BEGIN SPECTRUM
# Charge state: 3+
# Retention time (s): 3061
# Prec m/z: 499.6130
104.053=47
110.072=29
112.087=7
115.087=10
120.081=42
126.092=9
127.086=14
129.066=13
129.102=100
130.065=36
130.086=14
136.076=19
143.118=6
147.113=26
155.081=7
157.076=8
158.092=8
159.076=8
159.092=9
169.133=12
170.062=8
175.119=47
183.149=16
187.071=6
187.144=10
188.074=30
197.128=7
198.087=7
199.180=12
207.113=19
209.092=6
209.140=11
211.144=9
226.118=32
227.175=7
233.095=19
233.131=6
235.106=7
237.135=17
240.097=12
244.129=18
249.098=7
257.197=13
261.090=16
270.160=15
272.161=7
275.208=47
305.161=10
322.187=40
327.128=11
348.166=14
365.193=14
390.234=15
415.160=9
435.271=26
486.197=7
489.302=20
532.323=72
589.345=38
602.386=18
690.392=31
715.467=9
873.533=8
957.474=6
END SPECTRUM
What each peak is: 110.072 (Imm-H) | 112.087 (Imm-R-NH3) | 120.081 (Imm-F) | 158.092 (y1-NH3) | 175.119 (y1) | 272.161 (int LTG) | 305.161 (y2-NH3) | 322.187 (y2) | 348.166 (b3-NH3) | 365.193 (b3) | 435.271 (y3) | 532.323 (y4) | 589.345 (y5) | 690.392 (y6)
Proposed peptides:
- VQHVETLTGPIFR - 0.99
PTMs: none
Precursor error: +1.6 ppm
Backbone bonds with an ion: 7 of 12
Protein match: Bacterial PH domain protein (BG04_4385, A0A0B6AV69)
Position in protein: 104-116
Protein's organism: Priestia megaterium
Neutral mass: 1495.817 Da
Order taken from the database: V1-H3, V4-L7
Looks chimeric with: MEQSFSALIVDKK, charge 3, m/z 499.27; its peaks: 147.113 (y1) | 261.090 (b2) | 275.208 (y2) | 390.234 (y3) | 489.302 (y4) | 602.386 (y5) | 715.467 (y6)

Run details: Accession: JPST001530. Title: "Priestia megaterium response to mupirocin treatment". The sample material stems from Priestia megaterium NBRC 15308 = ATCC 14581. Sample details: strain: NBRC 15308 (ATCC 14581). The protein sample was treated with trypsin for digestion. Source instrument: Q Exactive.